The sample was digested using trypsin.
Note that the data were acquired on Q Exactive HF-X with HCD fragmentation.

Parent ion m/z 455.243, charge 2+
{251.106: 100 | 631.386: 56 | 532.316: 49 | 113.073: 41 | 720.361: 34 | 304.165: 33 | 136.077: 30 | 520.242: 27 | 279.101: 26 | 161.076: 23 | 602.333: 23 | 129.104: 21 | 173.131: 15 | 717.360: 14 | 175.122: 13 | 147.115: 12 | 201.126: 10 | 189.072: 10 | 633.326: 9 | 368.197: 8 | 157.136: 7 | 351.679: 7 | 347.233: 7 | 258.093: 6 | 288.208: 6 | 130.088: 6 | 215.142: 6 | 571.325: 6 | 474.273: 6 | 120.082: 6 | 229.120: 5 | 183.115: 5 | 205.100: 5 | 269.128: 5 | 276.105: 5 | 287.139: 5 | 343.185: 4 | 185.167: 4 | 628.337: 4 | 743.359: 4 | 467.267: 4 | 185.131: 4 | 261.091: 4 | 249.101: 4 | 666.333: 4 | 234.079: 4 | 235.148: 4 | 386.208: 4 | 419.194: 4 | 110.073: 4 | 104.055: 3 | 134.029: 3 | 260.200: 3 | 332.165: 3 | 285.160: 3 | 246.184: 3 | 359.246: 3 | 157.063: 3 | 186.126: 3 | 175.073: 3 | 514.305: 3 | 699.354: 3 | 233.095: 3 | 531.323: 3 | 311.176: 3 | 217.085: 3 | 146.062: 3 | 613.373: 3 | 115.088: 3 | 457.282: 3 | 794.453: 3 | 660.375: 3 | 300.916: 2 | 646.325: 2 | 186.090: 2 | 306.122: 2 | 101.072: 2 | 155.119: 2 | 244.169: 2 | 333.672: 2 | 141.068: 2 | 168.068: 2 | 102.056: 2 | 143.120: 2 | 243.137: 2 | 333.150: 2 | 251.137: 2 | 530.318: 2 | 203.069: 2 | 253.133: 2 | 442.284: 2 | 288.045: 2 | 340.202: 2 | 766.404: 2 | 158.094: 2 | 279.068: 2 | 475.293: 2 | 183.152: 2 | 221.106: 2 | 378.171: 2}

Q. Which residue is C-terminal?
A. Residue: lysine (K).

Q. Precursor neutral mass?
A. Computed: 908.471 Da. Method: (m/z − 1.00728) × 2.

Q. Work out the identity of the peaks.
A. 101.072 (imm(Q)); 129.104 (y(1)-H2O); 130.088 (y(1)-NH3); 136.077 (imm(Y)); 147.115 (y(1)); 246.184 (y(2)); 251.106 (a(2)); 261.091 (b(2)-H2O); 269.128 (int(GQT-H2O)); 279.101 (b(2)); 285.160 (int(VGQ)); 287.139 (int(GQT)); 347.233 (y(3)); 378.171 (b(3)); 386.208 (int(VGQT)); 457.282 (y(4)-H2O); 475.293 (y(4)); 514.305 (y(5)-H2O); 532.316 (y(5)); 613.373 (y(6)-H2O); 631.386 (y(6)); 794.453 (y(7))

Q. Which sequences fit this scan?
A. N[+0.9840]YVGQTVK [near certain]

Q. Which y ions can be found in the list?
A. y1, y2, y3, y4, y5, y6 and y7.

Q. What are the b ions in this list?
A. b2 and b3.

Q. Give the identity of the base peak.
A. At m/z 251.106 the ion is a(2), which denotes the first 2 residues (NY), charge 1+, minus CO.

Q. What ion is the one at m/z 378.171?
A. The signal at m/z 378.171 corresponds to b(3), namely the first 3 residues (NYV), charge 1+.